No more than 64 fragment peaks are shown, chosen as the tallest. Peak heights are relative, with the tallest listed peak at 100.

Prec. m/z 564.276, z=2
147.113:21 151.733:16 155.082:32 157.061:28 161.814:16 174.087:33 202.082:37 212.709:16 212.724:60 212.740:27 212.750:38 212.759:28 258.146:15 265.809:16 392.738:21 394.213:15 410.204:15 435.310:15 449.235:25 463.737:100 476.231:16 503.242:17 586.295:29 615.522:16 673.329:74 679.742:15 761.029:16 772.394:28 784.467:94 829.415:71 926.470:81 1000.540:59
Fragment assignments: {"147.11": "y1 +K", "449.24": "y4 +SSQ", "586.30": "y5 +H", "673.33": "y6 +S", "772.39": "y7 +V", "829.42": "y8 +G", "926.47": "y9 +P", "463.74": "y9++", "202.08": "b2 +NS", "258.15": "y2-NH3", "174.09": "a2", "155.08": "int. PG"}
Assignment: NSPGVSHSSQK 99%
Modifications: none
Bond coverage: 7 of 10
From protein: CASP8-associated protein 2 (Casp8ap2, Q9WUF3)
Position in protein: 1817-1827
Taxon: Mus musculus
Residues whose order the peaks leave open: N1-S2, S8-Q10

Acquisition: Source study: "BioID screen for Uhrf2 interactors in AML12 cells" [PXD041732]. Biological source: Mus musculus. The sample: strain: AML12; material: hepatocyte cell line cells; genotype: doxycycline-inducible Uhrf2-BioID; treatment: doxycycline + MG-132; dose: doxycycline 10 ug/ml, MG-132 5 uM; medium: DMEM, 10% FBS, 1% penicillin/streptomycin, 50 uM biotin; extract: streptavidin pull-down of biotinylated proteins. Proteolysis: trypsin. The instrument used was Q Exactive HF.